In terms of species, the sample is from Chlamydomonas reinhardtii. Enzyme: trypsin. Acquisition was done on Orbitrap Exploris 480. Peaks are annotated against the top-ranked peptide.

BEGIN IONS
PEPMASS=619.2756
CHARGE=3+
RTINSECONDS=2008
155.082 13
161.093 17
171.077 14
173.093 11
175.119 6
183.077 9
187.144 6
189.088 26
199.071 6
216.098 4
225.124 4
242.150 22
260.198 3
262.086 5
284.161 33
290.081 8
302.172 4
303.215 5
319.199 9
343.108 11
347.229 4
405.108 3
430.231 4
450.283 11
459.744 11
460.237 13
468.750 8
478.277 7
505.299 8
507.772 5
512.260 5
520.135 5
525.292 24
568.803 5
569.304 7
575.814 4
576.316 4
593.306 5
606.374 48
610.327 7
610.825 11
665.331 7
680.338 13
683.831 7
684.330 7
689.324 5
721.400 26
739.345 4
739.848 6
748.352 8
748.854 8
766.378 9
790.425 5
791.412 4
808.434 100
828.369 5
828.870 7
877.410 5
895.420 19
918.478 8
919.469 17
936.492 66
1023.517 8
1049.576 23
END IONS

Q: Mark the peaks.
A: 260.198: y2 +LK; 347.229: y3 +S; 505.299: y5 +GT; 665.331: y6 +C[+57.0215]; 766.378: y7 +T; 895.420: y8 +E; 1023.517: y9 +K; 512.260: y9++; 568.803: y10++ +L; 683.831: y12++ +DD; 748.352: y13++ +E; 828.369: y14++ +C[+57.0215]; 877.410: y8-H2O; 739.345: y13-H2O++; 183.077: b2-H2O; 343.108: b3-H2O; 173.093: a2; 569.304: y10++ iso1; 684.330: y12++ iso1; 739.848: y13-H2O++ iso1; 748.854: y13++ iso1; 828.870: y14++ iso1

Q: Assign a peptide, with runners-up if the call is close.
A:
  EAC[+57.0215]EDDLKETC[+57.0215]GTSLK (confidence 99%)